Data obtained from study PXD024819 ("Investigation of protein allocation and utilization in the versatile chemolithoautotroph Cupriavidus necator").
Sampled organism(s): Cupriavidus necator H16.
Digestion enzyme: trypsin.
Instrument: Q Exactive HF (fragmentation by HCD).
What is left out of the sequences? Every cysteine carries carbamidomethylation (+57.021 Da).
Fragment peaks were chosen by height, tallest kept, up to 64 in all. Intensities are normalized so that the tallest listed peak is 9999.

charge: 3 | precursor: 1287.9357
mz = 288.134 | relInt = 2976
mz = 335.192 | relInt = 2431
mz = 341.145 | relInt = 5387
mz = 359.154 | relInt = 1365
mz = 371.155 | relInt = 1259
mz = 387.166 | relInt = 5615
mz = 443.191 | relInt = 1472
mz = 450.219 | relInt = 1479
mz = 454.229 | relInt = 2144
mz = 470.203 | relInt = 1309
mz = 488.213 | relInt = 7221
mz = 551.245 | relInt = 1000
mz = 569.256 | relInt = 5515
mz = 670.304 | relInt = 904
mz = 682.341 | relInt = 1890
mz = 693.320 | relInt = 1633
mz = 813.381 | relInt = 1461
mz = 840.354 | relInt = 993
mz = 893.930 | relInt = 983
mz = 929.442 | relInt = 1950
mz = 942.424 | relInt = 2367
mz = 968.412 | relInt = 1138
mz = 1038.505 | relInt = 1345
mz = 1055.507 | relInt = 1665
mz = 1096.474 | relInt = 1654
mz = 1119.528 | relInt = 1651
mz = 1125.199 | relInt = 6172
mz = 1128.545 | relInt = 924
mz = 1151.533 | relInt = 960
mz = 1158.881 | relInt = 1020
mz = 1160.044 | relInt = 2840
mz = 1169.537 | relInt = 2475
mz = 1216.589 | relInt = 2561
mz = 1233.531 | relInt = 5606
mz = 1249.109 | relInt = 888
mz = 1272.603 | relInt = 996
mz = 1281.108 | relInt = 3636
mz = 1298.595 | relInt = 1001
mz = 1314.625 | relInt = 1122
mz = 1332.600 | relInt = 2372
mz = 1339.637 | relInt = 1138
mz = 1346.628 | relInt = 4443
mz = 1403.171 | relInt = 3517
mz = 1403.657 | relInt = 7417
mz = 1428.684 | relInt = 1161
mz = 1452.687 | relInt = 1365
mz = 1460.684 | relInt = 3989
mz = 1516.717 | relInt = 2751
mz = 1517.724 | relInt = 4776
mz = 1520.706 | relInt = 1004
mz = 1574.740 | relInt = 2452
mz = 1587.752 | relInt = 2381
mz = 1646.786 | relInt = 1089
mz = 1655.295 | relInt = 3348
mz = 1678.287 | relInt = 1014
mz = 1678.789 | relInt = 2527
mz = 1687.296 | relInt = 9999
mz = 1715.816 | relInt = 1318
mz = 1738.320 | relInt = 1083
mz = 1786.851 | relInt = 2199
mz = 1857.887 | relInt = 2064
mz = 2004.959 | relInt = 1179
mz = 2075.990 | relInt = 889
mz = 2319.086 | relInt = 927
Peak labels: 335.192 is y3; 450.219 is y4; 693.320 is y6; 840.354 is y7; 968.412 is y8; 1096.474 is y9; 1233.531 is y10; 1332.600 is y11; 1516.717 is y13; 1587.752 is y14; 1715.816 is y15; 1786.851 is y16; 893.930 is y16²⁺; 1857.887 is y17; 929.442 is y17²⁺; 2004.959 is y18; 2075.990 is y19; 1038.505 is y19²⁺; 2319.086 is y21; 1160.044 is y21²⁺; 1216.589 is y22²⁺; 1281.108 is y23²⁺; 1346.628 is y24²⁺; 1403.171 is y25²⁺; 1460.684 is y26²⁺; 1574.740 is y28²⁺; 1687.296 is y30²⁺; 1158.881 is y31³⁺; 387.166 is b3; 488.213 is b4; 1169.537 is b10; 1339.637 is y12-CH4SO; 1249.109 is y23-CH4SO²⁺; 1272.603 is y23-NH3²⁺; 1314.625 is y24-CH4SO²⁺; 1428.684 is y26-CH4SO²⁺; 1655.295 is y30-CH4SO²⁺; 1678.287 is y30-H2O²⁺; 1678.789 is y30-NH3²⁺; 470.203 is b4-H2O; 1151.533 is b10-H2O; 288.134 is int. WT; 341.145 is int. PQD; 454.229 is int. PQDL; 569.256 is int. PQDLD; 682.341 is int. PQDLDL; 1517.724 is y13 iso1
Best hit: AEWTPQDLDLMEINEAFAAQALAVHQQM[Oxidation]GWDTSK at M+1
Estimated probability: 90%
Modifications: oxidation on M28
Elemental formula: C169H254N44O56S2
Intensity explained: 79%
Precursor neutral mass: 3860.785 Da (M+1 peak)
Order taken from the database: A1-W3, P5-Q6, D7-L8, N14-E15, L22-A23, G29-W30, T32-K34